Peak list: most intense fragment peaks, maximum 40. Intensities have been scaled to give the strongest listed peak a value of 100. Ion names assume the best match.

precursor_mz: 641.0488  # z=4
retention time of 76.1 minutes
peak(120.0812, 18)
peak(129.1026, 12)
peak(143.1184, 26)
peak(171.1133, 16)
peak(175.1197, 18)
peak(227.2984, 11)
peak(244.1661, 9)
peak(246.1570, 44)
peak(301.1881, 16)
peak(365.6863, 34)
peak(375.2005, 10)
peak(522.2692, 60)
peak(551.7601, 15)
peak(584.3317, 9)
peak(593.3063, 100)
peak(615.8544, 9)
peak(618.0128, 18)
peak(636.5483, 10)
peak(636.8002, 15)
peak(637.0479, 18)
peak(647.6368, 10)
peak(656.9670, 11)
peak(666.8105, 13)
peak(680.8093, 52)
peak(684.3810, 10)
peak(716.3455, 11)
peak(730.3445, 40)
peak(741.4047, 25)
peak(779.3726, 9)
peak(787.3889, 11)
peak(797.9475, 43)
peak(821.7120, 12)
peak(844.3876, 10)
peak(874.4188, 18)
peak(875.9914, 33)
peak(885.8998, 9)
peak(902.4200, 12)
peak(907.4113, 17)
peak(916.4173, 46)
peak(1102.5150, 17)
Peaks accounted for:
ion	m/z
F immonium	120.0812
a2	143.1184
b2	171.1133
y1	175.1197
y2	246.1570
y6++	365.6863
y3	375.2005
y4	522.2692
y10++	551.7601
y5	593.3063
parent-H2O++++	636.5483
parent-NH3++++	636.8002
parent-NH3++++ 13C	637.0479
y7	787.3889
y8	874.4188
y10	1102.5150
First choice: VANGEPLPLSQSEVPMSGHAFEAR with a calcium ion in place of two protons (+37.947 Da); the site is not settled [0.40]

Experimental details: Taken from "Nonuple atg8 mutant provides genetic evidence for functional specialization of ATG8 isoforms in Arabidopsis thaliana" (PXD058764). The sample analysed here came from Arabidopsis thaliana. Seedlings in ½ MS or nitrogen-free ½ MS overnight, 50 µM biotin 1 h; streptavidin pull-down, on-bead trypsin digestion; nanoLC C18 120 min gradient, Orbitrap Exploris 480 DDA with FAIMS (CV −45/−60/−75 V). Proteins were cut into peptides with trypsin. The mass spectrometer used was Orbitrap Exploris 480, with HCD as the fragmentation method.